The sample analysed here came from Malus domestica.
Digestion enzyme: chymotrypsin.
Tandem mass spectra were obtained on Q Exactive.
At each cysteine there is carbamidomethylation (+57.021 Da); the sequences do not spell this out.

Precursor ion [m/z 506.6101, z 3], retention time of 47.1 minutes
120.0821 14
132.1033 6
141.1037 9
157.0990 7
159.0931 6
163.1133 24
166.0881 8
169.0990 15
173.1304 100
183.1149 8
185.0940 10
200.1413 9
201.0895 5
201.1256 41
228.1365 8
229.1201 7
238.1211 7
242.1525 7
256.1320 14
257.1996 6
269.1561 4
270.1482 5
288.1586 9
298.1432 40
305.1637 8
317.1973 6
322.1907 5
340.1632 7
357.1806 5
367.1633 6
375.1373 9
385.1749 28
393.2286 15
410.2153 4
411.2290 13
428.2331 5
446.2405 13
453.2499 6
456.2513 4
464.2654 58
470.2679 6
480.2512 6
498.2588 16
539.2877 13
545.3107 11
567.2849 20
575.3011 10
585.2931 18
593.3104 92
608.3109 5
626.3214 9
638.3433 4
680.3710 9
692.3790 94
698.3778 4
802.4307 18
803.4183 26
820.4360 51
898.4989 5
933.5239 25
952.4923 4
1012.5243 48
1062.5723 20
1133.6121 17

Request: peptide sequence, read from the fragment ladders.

The precursor's neutral mass is 1516.808 Da, given m/z 506.6101 and charge 3+.

Stepping through the y ions from the C-terminus, beginning from water plus a proton (19.018):
y1 166.0881: +147.0703 = F
y2 322.1907: +156.1026 = R
y3 393.2286: +71.0379 = A
y4 464.2654: +71.0368 = A
y5 593.3104: +129.0450 = E
y6 692.3790: +99.0686 = V
y7 820.4360: +128.0570 = Q
y8 933.5239: +113.0879 = L/I
y9 1062.5723: +129.0484 = E
y10 1133.6121: +71.0398 = A
Interval from the last y ion to the full peptide (MH+): 384.20 = a gap, not read here

The b series goes from the N-terminus, and its starting value is a proton (1.007):
b2 201.1256: +200.1183 = a gap consistent with L/I + S, or T + V
b3 288.1586: +87.0330 = S
b5 456.2513: +168.0927 = a gap consistent with A + P
b6 585.2931: +129.0418 = E
b7 698.3778: +113.0847 = L/I

Joining the ladders at b 288.1586 and y 1133.6121: 97.05 = P

The steps fix <200.1183>SPAELQVEAARF, where a mass stands for residues that they leave open. L is written for L/I.

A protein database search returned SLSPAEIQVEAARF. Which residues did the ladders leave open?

SL weighs 200.116, for the gap of 200.1183.
The whole peptide comes to 1516.789 Da, against 1516.808 measured.

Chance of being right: 99%
Fragment annotation:
173.1304,a2
692.3790,y6
593.3104,y5
464.2654,y4
820.4360,y7
201.1256,b2
298.1432,int(PAE)
385.1749,int(SPAE)
803.4183,y7-NH3
933.5239,y8
1062.5723,y9
567.2849,b6-H2O
585.2931,b6
802.4307,y7-H2O
1133.6121,y10
169.0990,int(PA)
393.2286,y3
256.1320,int(SPA)
120.0821,immonium F
411.2290,int(PAEI)
539.2877,int(PAEIQ)
185.0940,int(SP)
575.3011,y5-H2O
141.1037,int(PA-CO)
288.1586,b3
200.1413,int(QV-CO)
680.3710,b7-H2O
166.0881,y1
228.1365,int(QV)
183.1149,b2-H2O
305.1637,y2-NH3
157.0990,int(SP-CO)
238.1211,int(SPA-H2O)
229.1201,int(VE)
242.1525,int(IQ)
470.2679,int(EIQV)
201.0895,int(AE)
322.1907,y2
357.1806,int(QVE)
270.1482,b3-H2O
428.2331,int(EAAR)
456.2513,b5
698.3778,b7